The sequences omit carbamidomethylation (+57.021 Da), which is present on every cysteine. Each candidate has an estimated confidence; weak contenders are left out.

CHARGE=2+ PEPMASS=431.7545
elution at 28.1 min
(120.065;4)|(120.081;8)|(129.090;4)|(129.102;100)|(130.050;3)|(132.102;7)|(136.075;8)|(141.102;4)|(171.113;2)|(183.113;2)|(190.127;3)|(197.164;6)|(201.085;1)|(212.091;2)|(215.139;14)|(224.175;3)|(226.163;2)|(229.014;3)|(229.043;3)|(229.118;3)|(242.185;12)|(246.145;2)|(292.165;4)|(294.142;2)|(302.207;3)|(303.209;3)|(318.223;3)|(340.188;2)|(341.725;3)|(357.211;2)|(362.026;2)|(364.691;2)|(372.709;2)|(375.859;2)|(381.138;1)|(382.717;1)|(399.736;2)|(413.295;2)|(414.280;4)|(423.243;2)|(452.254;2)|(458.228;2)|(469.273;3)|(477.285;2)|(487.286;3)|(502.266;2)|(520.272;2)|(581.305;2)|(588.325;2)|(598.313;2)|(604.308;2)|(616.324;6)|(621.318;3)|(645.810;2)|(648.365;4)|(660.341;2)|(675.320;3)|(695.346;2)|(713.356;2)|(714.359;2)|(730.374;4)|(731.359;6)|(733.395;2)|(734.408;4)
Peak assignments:
- 215.139: y2 +PV
- 621.318: y5 +DYK
- 734.408: y6 +L
- 242.185: b2 +KL
- 357.211: b3 +D
- 520.272: b4 +Y
- 648.365: b5 +K
- 604.308: y5-NH3
- 224.175: b2-H2O
- 340.188: b3-NH3
- 502.266: b4-H2O
- 423.243: parent-NH3^2+
- 136.075: imm. Y
Best hit: KLDYKPV, 98%
PTMs: none; Elemental formula: C41H67N9O11; Mass error: -1.8 ppm; Intensity explained: 20%; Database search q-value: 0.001; Organism: Homo sapiens; Neutral mass: 861.494 Da; Stretches of unproven order: P6-V7

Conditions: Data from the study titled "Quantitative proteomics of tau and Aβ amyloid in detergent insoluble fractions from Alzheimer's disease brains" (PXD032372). Organism: Homo sapiens. Experimental condition: material: frontal cortex; clinical group: Alzheimer's disease. Proteins were subjected to digestion with Lys-N. Setup: Orbitrap Eclipse, HCD.